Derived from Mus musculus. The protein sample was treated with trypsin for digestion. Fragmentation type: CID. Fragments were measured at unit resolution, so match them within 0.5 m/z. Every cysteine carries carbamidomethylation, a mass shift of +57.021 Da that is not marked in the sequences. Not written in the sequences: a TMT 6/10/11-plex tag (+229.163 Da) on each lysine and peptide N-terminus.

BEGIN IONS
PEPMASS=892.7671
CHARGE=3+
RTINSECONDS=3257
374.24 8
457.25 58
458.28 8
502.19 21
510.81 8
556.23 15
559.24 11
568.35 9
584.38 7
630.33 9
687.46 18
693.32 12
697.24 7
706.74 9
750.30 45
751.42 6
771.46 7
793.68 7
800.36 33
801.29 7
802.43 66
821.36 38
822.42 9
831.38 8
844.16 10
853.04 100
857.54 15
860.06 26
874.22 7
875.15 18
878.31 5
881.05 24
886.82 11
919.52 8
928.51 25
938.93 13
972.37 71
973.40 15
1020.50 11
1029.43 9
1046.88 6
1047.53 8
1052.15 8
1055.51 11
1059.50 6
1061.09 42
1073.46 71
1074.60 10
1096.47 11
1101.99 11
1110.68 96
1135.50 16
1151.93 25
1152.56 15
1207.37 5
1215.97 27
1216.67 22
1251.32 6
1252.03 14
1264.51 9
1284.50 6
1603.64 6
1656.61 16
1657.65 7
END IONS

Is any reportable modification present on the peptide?
Yes, it carries dehydration on T21.

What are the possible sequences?
#1 AEEAGIGDTPNQEDQAAGHVT(-18.01)QAR (0.90)

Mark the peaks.
374.24 -> y3 | 457.25 -> y4 | 458.28 -> y4 13C | 510.81 -> y10(2+) | 556.23 -> y5 | 559.24 -> b3 | 568.35 -> y11(2+) | 630.33 -> b4 | 693.32 -> y6 | 697.24 -> y13(2+) | 706.74 -> b12(2+) or y21(3+) | 750.30 -> y7 | 751.42 -> y7 13C | 771.46 -> b13(2+) | 800.36 -> b6 | 801.29 -> b6 13C | 802.43 -> y15(2+) | 821.36 -> y8 | 822.42 -> y8 13C | 853.04 -> y16(2+) | 886.82 -> parent-H2O(3+) | 919.52 -> b16-H2O(2+) | 928.51 -> b16(2+) | 938.93 -> y18(2+) | 972.37 -> b8 | 973.40 -> b8 13C | 1020.50 -> y10 | 1052.15 -> b19-H2O(2+) | 1055.51 -> b9-H2O | 1059.50 -> y21(2+) | 1061.09 -> b19(2+) | 1073.46 -> b9 | 1074.60 -> b9 13C | 1101.99 -> b20-NH3(2+) or b20-H2O(2+) | 1110.68 -> b20(2+) | 1135.50 -> y11 | 1151.93 -> b21(2+) | 1215.97 -> b22(2+) | 1252.03 -> b23(2+) | 1264.51 -> y12 | 1284.50 -> b11 | 1603.64 -> y15 | 1656.61 -> b14 | 1657.65 -> b14 13C

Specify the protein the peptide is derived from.
Isoform Tau-A of Microtubule-associated protein tau (Mapt, P10637-2), residues 92 to 115 (not unique: other genes encoding it, 2).